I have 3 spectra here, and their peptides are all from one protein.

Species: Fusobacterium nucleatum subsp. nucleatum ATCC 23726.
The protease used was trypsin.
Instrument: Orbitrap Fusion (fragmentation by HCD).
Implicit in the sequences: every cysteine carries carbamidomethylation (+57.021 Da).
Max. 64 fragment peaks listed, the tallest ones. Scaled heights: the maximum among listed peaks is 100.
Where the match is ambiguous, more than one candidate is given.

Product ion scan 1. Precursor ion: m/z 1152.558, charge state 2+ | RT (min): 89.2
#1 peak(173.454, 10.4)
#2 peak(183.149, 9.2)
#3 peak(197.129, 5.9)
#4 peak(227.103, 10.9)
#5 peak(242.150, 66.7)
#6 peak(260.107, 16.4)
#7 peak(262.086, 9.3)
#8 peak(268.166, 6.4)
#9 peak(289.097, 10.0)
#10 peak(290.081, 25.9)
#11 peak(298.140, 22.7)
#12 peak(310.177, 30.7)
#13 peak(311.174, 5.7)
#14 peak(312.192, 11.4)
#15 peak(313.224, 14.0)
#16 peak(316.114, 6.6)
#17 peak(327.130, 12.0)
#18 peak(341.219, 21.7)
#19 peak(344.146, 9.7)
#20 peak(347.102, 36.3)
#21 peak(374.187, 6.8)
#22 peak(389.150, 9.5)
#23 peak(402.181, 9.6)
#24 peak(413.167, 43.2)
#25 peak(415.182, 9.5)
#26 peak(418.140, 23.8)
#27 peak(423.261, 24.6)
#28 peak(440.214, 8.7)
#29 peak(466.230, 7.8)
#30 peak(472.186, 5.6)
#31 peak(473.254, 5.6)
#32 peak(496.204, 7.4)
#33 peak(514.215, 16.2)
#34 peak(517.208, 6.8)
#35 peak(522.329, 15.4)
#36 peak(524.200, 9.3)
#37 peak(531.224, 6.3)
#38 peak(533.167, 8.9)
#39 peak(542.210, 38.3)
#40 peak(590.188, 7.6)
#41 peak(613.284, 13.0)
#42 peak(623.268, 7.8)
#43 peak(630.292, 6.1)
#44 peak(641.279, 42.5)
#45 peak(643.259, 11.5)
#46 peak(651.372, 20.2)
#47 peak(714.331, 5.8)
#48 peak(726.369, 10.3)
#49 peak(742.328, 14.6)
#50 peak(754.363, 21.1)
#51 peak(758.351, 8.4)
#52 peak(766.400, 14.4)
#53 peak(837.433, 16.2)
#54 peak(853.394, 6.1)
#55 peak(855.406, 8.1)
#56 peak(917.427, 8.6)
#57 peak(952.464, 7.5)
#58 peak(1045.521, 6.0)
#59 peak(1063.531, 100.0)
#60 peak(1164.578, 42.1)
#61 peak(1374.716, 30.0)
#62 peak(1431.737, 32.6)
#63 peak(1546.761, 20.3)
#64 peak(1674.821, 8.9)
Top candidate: AGIVCEGAN[Deamidated]GPITPEADEVLYK
Estimated probability: 99%
Identified fragments:
310.18  y_2
423.26  y_3
522.33  y_4
651.37  y_5
766.40  y_6
837.43  y_7
1063.53  y_9
1164.58  y_10
1374.72  y_12
1431.74  y_13
1546.76  y_14
1674.82  y_16
242.15  b_3
341.22  b_4
630.29  b_6
758.35  b_8
1045.52  y_9-H2O
313.22  a_4
227.10  PE internal
260.11  VC internal
262.09  CE-CO internal
268.17  GPI internal
290.08  CE internal
298.14  PEA internal
312.19  PIT internal
316.11  EAD internal
344.15  DEV internal
347.10  CEG internal
389.15  VCE internal
413.17  PEAD internal
415.18  ADEV internal
418.14  CEGA internal
542.21  PEADE internal
641.28  PEADEV internal

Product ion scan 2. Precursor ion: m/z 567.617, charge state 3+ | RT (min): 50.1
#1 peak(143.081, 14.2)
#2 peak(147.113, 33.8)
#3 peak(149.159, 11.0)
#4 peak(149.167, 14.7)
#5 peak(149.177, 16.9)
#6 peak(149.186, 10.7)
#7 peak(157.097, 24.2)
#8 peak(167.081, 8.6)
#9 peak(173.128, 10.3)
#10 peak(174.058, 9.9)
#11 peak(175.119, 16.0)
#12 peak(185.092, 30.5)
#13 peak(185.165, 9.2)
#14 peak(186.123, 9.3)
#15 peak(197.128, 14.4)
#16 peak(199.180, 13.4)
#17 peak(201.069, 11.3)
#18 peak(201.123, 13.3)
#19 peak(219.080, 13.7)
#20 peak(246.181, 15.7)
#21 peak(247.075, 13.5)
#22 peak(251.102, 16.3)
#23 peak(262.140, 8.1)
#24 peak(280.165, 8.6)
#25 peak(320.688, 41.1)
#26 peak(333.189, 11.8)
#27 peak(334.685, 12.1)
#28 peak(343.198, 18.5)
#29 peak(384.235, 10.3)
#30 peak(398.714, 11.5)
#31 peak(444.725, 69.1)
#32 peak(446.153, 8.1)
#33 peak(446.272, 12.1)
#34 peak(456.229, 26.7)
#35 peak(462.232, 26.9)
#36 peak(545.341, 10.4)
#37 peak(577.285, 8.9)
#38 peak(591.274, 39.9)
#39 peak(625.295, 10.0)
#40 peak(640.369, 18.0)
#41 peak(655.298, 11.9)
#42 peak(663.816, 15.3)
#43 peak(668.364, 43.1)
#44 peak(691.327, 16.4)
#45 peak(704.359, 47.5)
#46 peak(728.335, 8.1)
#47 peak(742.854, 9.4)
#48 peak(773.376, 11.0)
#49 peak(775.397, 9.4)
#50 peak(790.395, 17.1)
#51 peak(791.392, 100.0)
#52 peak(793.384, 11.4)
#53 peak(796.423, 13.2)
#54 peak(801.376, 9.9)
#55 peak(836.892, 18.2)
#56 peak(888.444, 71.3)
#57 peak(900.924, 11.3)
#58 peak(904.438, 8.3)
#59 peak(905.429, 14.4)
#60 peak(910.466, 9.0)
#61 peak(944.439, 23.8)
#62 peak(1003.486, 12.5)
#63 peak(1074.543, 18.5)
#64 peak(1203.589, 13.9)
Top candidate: GGIRFHQN[Deamidated]VNSDEVK
Estimated probability: 98%
Identified fragments:
147.11  y_1
246.18  y_2
577.29  y_5
691.33  y_6
790.40  y_7
905.43  y_8
384.24  b_4
668.36  b_6
334.69  b_6²⁺
796.42  b_7
398.71  b_7²⁺
456.23  b_8²⁺
663.82  b_12²⁺
728.34  b_13²⁺
773.38  y_7-NH3
655.30  b_12-NH3²⁺
640.37  a_6
446.15  NSDE internal

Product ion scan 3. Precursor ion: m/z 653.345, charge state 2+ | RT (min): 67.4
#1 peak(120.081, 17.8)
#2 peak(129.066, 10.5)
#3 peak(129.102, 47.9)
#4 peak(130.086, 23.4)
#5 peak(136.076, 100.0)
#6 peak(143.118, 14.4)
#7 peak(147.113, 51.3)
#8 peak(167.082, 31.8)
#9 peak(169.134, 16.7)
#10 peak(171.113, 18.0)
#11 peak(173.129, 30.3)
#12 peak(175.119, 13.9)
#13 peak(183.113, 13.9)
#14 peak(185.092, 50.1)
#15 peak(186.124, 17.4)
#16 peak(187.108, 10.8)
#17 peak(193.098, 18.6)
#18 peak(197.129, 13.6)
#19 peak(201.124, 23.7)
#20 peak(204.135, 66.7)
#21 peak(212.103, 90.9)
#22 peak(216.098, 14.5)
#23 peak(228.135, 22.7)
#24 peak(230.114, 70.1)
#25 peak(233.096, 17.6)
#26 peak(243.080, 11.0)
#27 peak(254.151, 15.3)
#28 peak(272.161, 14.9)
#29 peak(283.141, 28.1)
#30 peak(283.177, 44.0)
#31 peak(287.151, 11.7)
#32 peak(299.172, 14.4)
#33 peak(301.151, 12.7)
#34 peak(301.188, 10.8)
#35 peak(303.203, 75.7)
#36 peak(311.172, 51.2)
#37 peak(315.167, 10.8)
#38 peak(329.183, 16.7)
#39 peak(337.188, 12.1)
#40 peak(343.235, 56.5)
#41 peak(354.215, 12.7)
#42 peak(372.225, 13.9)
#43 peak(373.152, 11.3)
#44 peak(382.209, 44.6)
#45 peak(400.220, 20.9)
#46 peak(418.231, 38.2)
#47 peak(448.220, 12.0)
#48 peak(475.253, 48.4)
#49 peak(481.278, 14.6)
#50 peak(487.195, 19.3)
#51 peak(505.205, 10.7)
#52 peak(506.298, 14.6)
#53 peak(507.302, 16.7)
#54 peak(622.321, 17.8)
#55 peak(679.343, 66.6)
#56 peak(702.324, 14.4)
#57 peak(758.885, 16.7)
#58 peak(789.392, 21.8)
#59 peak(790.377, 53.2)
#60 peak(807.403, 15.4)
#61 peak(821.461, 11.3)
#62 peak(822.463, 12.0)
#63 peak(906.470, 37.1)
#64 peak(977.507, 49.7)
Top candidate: GATVAVQGFGN[Deamidated]VGK
Estimated probability: 99%
Identified fragments:
147.11  y_1
204.14  y_2
303.20  y_3
418.23  y_4
475.25  y_5
622.32  y_6
679.34  y_7
807.40  y_8
906.47  y_9
977.51  y_10
129.07  b_2
230.11  b_3
329.18  b_4
400.22  b_5
129.10  y_1-H2O
130.09  y_1-NH3
186.12  y_2-H2O
187.11  y_2-NH3
790.38  y_8-NH3
212.10  b_3-H2O
311.17  b_4-H2O
382.21  b_5-H2O
481.28  b_6-H2O
301.19  a_4
372.23  a_5
143.12  VA-CO internal
171.11  VA internal
173.13  TV-CO internal
183.11  TV-H2O internal
201.12  TV internal
228.14  VQ internal
254.15  ATV-H2O internal
272.16  ATV internal
299.17  AVQ internal
120.08  imm. F

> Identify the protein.
Glutamate dehydrogenase (gluD, D5RE87).

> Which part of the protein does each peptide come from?
GGIRFHQNVNSDEVK (72-86), GATVAVQGFGNVGK (212-225), AGIVCEGANGPITPEADEVLYK (314-335).

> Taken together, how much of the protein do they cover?
Of the 425 residues in the protein, the peptides cover 51, or 12%.